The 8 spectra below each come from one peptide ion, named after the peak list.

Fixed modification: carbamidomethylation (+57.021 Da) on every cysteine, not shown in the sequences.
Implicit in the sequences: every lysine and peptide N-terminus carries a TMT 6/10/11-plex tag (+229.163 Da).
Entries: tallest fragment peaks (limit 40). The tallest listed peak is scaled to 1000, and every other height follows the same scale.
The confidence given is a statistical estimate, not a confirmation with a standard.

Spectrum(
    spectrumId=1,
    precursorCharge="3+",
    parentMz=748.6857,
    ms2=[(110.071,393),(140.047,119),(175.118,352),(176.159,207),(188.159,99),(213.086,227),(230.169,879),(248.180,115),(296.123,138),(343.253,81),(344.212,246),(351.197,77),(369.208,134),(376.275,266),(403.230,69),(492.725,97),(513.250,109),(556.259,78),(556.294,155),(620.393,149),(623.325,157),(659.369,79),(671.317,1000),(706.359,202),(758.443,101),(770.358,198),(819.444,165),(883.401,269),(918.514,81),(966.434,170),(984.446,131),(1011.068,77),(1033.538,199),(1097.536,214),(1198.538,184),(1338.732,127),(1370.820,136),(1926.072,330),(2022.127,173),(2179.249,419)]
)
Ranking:
1. NPDDPDTVDVIM(+15.99)HM(+15.99)LDR | high
Modified residues: oxidation on M12 and oxidation on M14 | Formula: C90[13C]4H151N24[15N]O34S2 | Precursor neutral mass: 2243.035 Da
Fragment ions: imm H at 110.071; y1 at 175.118; tag ion at 230.169; b1 at 344.212; y3 at 403.230; b3 at 556.294; y5-64 at 623.325; b4 at 671.317; y6-64 at 770.358; b6 at 883.401; b7-18 at 966.434; b7 at 984.446; y9-64 at 1097.536; b9 at 1198.538

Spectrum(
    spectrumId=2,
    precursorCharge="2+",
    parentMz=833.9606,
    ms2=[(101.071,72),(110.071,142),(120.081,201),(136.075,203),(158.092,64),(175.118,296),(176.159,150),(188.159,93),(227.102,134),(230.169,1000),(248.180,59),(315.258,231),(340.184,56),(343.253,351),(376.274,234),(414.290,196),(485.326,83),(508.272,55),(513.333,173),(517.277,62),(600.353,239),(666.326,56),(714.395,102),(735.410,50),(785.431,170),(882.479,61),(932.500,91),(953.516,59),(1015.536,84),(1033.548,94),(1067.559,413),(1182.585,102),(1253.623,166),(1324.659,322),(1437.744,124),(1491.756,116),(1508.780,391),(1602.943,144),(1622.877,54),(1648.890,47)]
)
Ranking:
1. LAADNAFTVFGGVR | high
Modified residues: only the fixed ones | Formula: C73[13C]4H120N19[15N]O21 | Precursor neutral mass: 1665.907 Da
Fragment ions: imm F at 120.081; y1-17 at 158.092; y1 at 175.118; tag ion at 230.169; a1 at 315.258; b1 at 343.253; b2 at 414.290; b3 at 485.326; b4 at 600.353; b5 at 714.395; y7 at 735.410; b6 at 785.431; y8 at 882.479; b7 at 932.500; y9 at 953.516; b8-18 at 1015.536; b8 at 1033.548; y10 at 1067.559; y11 at 1182.585; y12 at 1253.623; y13 at 1324.659

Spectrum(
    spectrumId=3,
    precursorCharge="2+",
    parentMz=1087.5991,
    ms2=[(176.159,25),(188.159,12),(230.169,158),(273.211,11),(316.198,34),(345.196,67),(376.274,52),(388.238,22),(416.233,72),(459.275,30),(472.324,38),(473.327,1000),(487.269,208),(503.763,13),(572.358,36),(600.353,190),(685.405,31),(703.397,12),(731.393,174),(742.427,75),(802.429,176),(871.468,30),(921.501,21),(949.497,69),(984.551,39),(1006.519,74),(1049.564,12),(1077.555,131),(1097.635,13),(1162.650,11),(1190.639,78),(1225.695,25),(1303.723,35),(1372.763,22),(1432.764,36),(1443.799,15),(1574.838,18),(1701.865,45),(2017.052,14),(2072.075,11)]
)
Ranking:
1. DAAIMAFGAILEGPDPK | high
Modified residues: only the fixed ones | Formula: C93[13C]8H162N20[15N]2O28S | Precursor neutral mass: 2173.184 Da
Fragment ions: tag ion at 230.169; b1 at 345.196; y1 at 376.274; a2 at 388.238; b2 at 416.233; a3 at 459.275; y2 at 473.327; b3 at 487.269; a4 at 572.358; b4 at 600.353; y4 at 685.405; a5 at 703.397; b5 at 731.393; y5 at 742.427; b6 at 802.429; y6 at 871.468; a7 at 921.501; b7 at 949.497; y7 at 984.551; b8 at 1006.519; a9 at 1049.564; b9 at 1077.555; y8 at 1097.635; a10 at 1162.650; b10 at 1190.639; y10 at 1225.695; b11 at 1303.723; y11 at 1372.763; b12 at 1432.764; y12 at 1443.799; y13 at 1574.838; b15 at 1701.865

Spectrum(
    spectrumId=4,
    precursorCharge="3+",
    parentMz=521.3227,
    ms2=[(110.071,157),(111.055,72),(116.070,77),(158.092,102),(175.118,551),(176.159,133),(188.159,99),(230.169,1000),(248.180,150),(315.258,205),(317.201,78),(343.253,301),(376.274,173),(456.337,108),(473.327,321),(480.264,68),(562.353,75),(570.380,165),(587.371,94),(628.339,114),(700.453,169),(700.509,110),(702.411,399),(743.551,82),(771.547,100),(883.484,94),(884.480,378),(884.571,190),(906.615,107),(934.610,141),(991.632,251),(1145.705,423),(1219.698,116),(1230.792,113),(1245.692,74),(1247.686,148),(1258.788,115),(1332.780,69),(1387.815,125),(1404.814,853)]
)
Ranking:
1. IKAYGPGLER | high
Modified residues: only the fixed ones | Formula: C66[13C]8H122N16[15N]2O18 | Precursor neutral mass: 1560.946 Da
Fragment ions: y1-17 at 158.092; y1 at 175.118; tag ion at 230.169; a1 at 315.258; b1 at 343.253; y6 at 628.339; b2 at 700.509; a3 at 743.551; b3 at 771.547; a4 at 906.615; b4 at 934.610; b5 at 991.632; b7 at 1145.705; y9 at 1219.698; a8 at 1230.792; b8 at 1258.788

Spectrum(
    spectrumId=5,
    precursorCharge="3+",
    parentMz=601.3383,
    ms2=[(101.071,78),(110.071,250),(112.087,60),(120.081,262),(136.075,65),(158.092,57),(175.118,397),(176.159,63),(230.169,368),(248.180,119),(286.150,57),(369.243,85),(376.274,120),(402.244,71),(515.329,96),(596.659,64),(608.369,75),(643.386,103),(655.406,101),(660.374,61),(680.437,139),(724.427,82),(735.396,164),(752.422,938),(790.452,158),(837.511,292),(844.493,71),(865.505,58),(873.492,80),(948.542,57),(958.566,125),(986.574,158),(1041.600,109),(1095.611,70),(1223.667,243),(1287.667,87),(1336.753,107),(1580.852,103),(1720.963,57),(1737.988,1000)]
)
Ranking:
1. RPPGDIM(+15.99)FQLVQR | high
Modified residues: oxidation on M7 | Formula: C77[13C]4H133N22[15N]O21S | Precursor neutral mass: 1800.993 Da
Fragment ions: imm Q at 101.071; imm R-17 at 112.087; imm F at 120.081; y1-17 at 158.092; y1 at 175.118; tag ion at 230.169; y2-17 at 286.150; y3 at 402.244; y4 at 515.329; y5 at 643.386; a5 at 724.427; b5-17 at 735.396; b5 at 752.422; y6 at 790.452; a6 at 837.511; b6 at 865.505; y7-64 at 873.492; b7-64 at 948.542; y8-64 at 986.574; b8-64 at 1095.611; b9-64 at 1223.667; b9 at 1287.667; b10-64 at 1336.753

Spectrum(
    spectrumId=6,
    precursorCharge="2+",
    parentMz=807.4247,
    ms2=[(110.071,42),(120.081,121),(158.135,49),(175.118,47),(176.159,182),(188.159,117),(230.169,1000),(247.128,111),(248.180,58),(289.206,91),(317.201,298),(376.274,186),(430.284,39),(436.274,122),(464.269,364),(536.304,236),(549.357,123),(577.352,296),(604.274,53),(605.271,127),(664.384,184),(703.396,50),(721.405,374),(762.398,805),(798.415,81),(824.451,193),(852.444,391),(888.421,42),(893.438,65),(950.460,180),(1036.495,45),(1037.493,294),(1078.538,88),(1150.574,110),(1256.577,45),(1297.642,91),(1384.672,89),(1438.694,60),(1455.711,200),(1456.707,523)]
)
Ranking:
1. SFLSGMPECK | high
Modified residues: only the fixed ones | Formula: C65[13C]8H118N14[15N]2O20S2 | Precursor neutral mass: 1612.835 Da
Fragment ions: imm F at 120.081; tag ion at 230.169; a1 at 289.206; b1 at 317.201; y1 at 376.274; a2 at 436.274; b2 at 464.269; y2 at 536.304; a3 at 549.357; b3 at 577.352; b4 at 664.384; b5-18 at 703.396; b5 at 721.405; y4 at 762.398; prec-18^2 at 798.415; a6 at 824.451; b6 at 852.444; y5 at 893.438; y6 at 950.460; y7 at 1037.493; b8 at 1078.538; y8 at 1150.574; y9 at 1297.642

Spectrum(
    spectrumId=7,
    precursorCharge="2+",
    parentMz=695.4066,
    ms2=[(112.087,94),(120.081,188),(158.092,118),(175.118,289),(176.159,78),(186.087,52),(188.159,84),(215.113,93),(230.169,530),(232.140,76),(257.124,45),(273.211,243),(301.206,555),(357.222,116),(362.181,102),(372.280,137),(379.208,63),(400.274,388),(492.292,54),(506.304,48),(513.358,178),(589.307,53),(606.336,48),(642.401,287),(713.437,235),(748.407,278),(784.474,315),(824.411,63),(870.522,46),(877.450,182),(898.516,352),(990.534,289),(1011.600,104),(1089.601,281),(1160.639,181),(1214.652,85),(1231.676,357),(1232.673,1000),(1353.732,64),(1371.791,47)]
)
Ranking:
1. AVIEAANLFGR | high
Modified residues: only the fixed ones | Formula: C60[13C]4H105N16[15N]O17 | Precursor neutral mass: 1388.799 Da
Fragment ions: imm R-17 at 112.087; imm F at 120.081; y1-17 at 158.092; y1 at 175.118; AN internal at 186.087; y2-17 at 215.113; tag ion at 230.169; y2 at 232.140; AAN internal at 257.124; a1 at 273.211; b1 at 301.206; y3-17 at 362.181; a2 at 372.280; y3 at 379.208; b2 at 400.274; y4 at 492.292; b3 at 513.358; y5-17 at 589.307; y5 at 606.336; b4 at 642.401; b5 at 713.437; y7 at 748.407; b6 at 784.474; a7 at 870.522; y8 at 877.450; b7 at 898.516; y9 at 990.534; b8 at 1011.600; y10 at 1089.601

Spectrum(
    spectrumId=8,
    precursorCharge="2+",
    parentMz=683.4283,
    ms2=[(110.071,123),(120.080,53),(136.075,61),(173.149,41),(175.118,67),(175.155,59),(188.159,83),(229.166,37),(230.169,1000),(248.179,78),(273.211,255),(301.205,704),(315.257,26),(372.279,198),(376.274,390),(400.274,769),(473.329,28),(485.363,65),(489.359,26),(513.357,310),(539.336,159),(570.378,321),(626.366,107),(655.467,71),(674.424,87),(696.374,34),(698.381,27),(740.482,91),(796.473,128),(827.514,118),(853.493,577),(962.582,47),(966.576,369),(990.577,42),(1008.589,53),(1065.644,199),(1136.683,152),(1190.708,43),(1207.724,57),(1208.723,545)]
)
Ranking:
1. AVIGLGSYK | high
Modified residues: only the fixed ones | Formula: C58[13C]8H110N12[15N]2O16 | Precursor neutral mass: 1364.842 Da
Fragment ions: imm Y at 136.075; tag ion at 230.169; a1 at 273.211; b1 at 301.205; a2 at 372.279; y1 at 376.274; b2 at 400.274; a3 at 485.363; b3 at 513.357; y2 at 539.336; b4 at 570.378; y3 at 626.366; prec-18^2 at 674.424; b6 at 740.482; y5 at 796.473; b7 at 827.514; y6 at 853.493; a8 at 962.582; y7 at 966.576; b8 at 990.577; y8 at 1065.644

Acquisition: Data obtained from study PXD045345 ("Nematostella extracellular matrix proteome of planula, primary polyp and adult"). The sample was taken from Nematostella vectensis. Digestion enzyme: trypsin. MS used: Q Exactive.